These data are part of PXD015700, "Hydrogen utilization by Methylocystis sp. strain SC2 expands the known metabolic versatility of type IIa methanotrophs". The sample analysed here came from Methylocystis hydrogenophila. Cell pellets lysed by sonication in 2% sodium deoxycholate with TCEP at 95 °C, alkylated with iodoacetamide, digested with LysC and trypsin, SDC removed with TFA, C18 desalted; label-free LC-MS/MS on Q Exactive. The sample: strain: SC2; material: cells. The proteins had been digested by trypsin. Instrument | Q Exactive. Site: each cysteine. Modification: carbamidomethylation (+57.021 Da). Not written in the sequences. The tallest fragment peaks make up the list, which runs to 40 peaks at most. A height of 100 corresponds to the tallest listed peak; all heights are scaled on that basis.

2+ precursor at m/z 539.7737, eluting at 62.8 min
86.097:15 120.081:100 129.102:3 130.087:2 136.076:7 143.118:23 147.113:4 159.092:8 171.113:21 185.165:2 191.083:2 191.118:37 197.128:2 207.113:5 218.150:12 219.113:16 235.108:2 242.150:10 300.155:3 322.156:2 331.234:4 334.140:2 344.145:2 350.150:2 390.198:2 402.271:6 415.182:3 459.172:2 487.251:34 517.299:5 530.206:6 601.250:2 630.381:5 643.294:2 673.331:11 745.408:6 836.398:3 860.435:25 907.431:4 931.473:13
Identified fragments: 147.11 y1 +K | 218.15 y2 +A | 331.23 y3 +L | 402.27 y4 +A | 517.30 y5 +D | 630.38 y6 +L | 745.41 y7 +D | 860.44 y8 +D | 931.47 y9 +A | 219.11 b2 +FA | 334.14 b3 +D | 129.10 y1-H2O | 130.09 y1-NH3 | 191.12 a2 | 300.16 int. LDA | 344.15 int. DDL | 415.18 int. ADDL | 459.17 int. DDLD | 86.10 immonium L/I | 120.08 immonium F
Top hit: FADDLDALAK
P(correct): 0.75
Next best: FADDLDAIAK, 0.20
The I/L forms fit the peaks equally well.
Measured neutral mass: 1077.533 Da